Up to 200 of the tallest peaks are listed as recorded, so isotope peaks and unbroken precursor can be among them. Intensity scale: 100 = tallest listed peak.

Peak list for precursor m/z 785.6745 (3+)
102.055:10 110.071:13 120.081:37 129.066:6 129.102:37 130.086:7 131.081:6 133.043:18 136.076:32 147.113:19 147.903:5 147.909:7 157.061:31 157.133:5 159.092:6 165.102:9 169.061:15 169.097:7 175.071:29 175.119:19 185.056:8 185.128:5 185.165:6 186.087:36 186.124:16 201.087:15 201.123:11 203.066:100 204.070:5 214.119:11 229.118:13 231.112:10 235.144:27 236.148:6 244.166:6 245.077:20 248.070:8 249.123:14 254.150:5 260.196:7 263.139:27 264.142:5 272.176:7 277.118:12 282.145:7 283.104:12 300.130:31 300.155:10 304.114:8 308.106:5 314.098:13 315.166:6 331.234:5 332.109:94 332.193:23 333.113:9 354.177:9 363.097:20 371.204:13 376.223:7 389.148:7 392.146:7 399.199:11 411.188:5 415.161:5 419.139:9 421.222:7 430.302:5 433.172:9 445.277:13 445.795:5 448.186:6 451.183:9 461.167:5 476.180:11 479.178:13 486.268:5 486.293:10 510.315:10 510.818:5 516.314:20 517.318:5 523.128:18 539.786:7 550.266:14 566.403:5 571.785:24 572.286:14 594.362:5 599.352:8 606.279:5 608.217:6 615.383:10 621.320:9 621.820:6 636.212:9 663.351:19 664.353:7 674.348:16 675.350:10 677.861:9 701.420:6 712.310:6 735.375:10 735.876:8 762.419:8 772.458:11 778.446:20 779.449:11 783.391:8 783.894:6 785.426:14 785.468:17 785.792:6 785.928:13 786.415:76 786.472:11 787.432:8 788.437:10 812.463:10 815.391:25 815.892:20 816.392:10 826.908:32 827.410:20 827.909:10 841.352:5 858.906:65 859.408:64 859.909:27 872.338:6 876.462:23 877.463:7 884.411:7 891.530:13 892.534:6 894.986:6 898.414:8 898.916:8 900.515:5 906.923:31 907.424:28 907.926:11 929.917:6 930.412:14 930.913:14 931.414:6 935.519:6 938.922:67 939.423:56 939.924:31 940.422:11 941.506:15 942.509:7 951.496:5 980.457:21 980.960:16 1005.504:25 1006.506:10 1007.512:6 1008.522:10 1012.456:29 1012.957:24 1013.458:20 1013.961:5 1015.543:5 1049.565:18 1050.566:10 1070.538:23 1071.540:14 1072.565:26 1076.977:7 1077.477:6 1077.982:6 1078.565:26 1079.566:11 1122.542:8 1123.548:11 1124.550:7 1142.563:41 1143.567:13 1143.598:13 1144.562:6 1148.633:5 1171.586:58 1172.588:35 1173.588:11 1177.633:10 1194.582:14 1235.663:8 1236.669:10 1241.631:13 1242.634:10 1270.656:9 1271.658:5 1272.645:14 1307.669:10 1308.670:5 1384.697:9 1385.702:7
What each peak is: 175.12 y1 +R, 421.22 y3 +M[+15.9949]V, 550.27 y4 +E, 663.35 y5 +I, 762.42 y6 +V, 876.46 y7 +N, 1005.50 y8 +E, 1142.56 y9 +H, 571.79 y9^2, 1241.63 y10 +V, 621.32 y10^2, 677.86 y11^2 +I, 735.38 y12^2 +D, 815.39 y13^2 +C[+57.0215], 858.91 y14^2 +S, 938.92 y15^2 +C[+57.0215], 1012.46 y16^2 +F, 1076.98 y17^2 +E, 203.07 b2 +SD, 332.11 b3 +E, 479.18 b4 +F, 486.27 y4-CH4SO, 599.35 y5-CH4SO, 812.46 y7-CH4SO, 941.51 y8-CH4SO, 1078.57 y9-CH4SO, 539.79 y9-CH4SO^2, 1177.63 y10-CH4SO, 783.39 y13-CH4SO^2, 826.91 y14-CH4SO^2, 906.92 y15-CH4SO^2, 929.92 y15-H2O^2, 930.41 y15-NH3^2, 980.46 y16-CH4SO^2, 185.06 b2-H2O, 314.10 b3-H2O, 461.17 b4-H2O, 175.07 a2, 304.11 a3, 451.18 a4, 363.10 SC[+57.0215]D internal, 389.15 C[+57.0215]DI internal, 392.15 DEF internal, 476.18 SC[+57.0215]DI internal, 523.13 C[+57.0215]SC[+57.0215]D internal, 102.06 imm(E), 110.07 imm(H), 120.08 imm(F), 133.04 imm(C(cam)), 204.07 b2 M+1, 333.11 b3 M+1, 572.29 y9^2 M+1, 621.82 y10^2 M+1, 664.35 y5 M+1, 735.88 y12^2 M+1, 783.89 y13-CH4SO^2 M+1, 815.89 y13^2 M+1, 816.39 y13^2 M+2, 827.41 y14-CH4SO^2 M+1, 827.91 y14-CH4SO^2 M+2, 859.41 y14^2 M+1, 859.91 y14^2 M+2, 877.46 y7 M+1, 907.42 y15-CH4SO^2 M+1, 907.93 y15-CH4SO^2 M+2, 930.91 y15-NH3^2 M+1, 931.41 y15-NH3^2 M+2, 939.42 y15^2 M+1, 939.92 y15^2 M+2, 940.42 y15^2 M+3, 942.51 y8-CH4SO M+1, 980.96 y16-CH4SO^2 M+1, 1006.51 y8 M+1, 1007.51 y8 M+2, 1012.96 y16^2 M+1, 1013.46 y16^2 M+2, 1013.96 y16^2 M+3, 1077.48 y17^2 M+1, 1077.98 y17^2 M+2, 1079.57 y9-CH4SO M+1, 1143.57 y9 M+1, 1144.56 y9 M+2, 1242.63 y10 M+1
Sequence: SDEFC[+57.0215]SC[+57.0215]DIVHENVIEM[+15.9949]VR (very strong)
PTMs: carbamidomethylation on C5, carbamidomethylation on C7 and oxidation on M17
Molecular formula: C96H151N27O36S3
Theoretical neutral mass: 2353.9977 Da
From protein: Heavy metal efflux system accessory protein (SMUL_1017, A0AA86AMQ6)
Position in protein: 2-20
Taxon: Sulfurospirillum multivorans
Observed mass: 2354.002 Da

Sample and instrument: Organisms in this study: Sulfurospirillum multivorans and Sulfurospirillum cavolei NBRC 109482. Conditions of this sample: material: cells; extract: crude extract, short SDS gel cleanup. Cleaved with trypsin. MS/MS on Orbitrap Fusion, fragmentation by HCD.